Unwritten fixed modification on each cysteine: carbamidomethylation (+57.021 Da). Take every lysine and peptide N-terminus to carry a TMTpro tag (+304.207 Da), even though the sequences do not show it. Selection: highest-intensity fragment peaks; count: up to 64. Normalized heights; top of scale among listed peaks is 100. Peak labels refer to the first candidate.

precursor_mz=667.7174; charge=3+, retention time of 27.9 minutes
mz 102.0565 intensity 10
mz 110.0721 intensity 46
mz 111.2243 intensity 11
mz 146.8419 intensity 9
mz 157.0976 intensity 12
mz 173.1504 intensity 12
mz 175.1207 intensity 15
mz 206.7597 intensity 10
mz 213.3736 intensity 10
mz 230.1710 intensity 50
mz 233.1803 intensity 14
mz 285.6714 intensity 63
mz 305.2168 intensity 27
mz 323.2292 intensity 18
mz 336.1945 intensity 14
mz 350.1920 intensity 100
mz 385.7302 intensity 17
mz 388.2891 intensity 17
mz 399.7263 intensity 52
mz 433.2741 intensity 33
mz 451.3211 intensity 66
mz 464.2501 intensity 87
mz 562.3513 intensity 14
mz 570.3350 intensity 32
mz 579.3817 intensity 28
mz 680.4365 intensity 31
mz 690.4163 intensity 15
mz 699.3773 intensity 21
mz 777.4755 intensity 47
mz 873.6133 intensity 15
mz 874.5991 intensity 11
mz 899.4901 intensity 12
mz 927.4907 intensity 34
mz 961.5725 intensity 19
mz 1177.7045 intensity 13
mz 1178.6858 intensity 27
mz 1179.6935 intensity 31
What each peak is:
451.3211 y1 +K
579.3817 y2 +Q
680.4365 y3 +T
777.4755 y4 +P
961.5725 y6 +PS
433.2741 b1 +Q
570.3350 b2 +H
285.6714 b2^2+
699.3773 b3 +E
350.1920 b3^2+
399.7263 b4^2+ +V
927.4907 b5 +E
464.2501 b5^2+
562.3513 y2-NH3
899.4901 a5
102.0565 imm(E)
110.0721 imm(H)
305.2168 tag ion
Sequence: QHEVEIPSPTQK
Estimated confidence: 99%
Other candidates: none found
Bond coverage: 10 of 11; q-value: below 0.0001; Protein match: 3',5'-cyclic-AMP phosphodiesterase 4D (Pde4d, Q01063); Residues whose order the peaks leave open: P7-S8

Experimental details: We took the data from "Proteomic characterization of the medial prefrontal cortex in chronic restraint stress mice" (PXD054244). The specimen is from Mus musculus. Sample conditions: material: medial prefrontal cortex. The digestion used trypsin. What were the spectra measured on? Orbitrap Fusion Lumos.